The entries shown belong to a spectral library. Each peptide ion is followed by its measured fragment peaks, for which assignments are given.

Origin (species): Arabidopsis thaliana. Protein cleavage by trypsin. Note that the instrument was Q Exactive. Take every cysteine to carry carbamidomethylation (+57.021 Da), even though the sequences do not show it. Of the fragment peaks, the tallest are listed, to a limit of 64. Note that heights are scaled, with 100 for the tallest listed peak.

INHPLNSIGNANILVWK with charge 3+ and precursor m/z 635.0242
365.187 = 33.8 = b3, 380.192 = 12.7 = b7-NH3^2+, 394.209 = 8.8, 422.736 = 13.6, 432.266 = 21.0 = y3, 453.216 = 7.3, 496.251 = 4.8, 521.276 = 9.5, 545.352 = 34.2 = y4, 549.278 = 10.1
566.291 = 12.1 = b11^2+, 575.330 = 13.8 = b5, 591.330 = 5.7, 601.351 = 10.6, 608.325 = 11.0, 648.333 = 8.2, 658.404 = 27.5, 660.369 = 12.2, 665.367 = 11.4, 689.367 = 31.3 = b6
697.402 = 9.4, 714.437 = 20.9, 728.385 = 11.1, 732.392 = 27.6, 732.643 = 28.3, 733.168 = 9.7, 741.388 = 7.9, 748.406 = 7.7 = a7, 758.402 = 74.5 = b7-H2O, 764.651 = 12.4
772.469 = 33.9 = y6, 776.408 = 75.7 = b7, 779.954 = 63.0, 812.402 = 8.6, 836.990 = 21.2, 840.419 = 22.5, 843.507 = 19.3 = y7, 871.477 = 16.5 = b8-H2O, 889.487 = 9.0 = b8, 895.573 = 20.7
932.487 = 14.6, 946.498 = 12.5 = b9, 957.565 = 8.4 = y8, 997.548 = 27.4 = y9-NH3, 1014.573 = 100.0 = y9, 1045.551 = 9.1
Certainty: 0.99